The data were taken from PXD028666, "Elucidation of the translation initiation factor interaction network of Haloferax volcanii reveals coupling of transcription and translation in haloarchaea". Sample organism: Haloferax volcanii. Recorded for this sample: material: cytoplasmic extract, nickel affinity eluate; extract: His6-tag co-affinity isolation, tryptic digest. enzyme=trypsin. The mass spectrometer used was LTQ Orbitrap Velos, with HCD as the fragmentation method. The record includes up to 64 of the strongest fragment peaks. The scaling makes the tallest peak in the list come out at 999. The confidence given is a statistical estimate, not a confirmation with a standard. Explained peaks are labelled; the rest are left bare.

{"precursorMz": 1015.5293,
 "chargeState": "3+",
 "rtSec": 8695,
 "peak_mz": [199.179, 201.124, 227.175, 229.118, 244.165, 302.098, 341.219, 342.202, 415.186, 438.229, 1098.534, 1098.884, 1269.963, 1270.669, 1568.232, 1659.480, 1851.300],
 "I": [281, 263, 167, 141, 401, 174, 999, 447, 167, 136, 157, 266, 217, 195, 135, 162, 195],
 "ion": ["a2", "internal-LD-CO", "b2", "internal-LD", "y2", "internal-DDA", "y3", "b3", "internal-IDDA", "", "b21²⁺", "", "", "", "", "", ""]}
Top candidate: LLDIDDALDAAGWTGAALHEFAPLLNPPK - 60%
Measured neutral mass: 3043.566 Da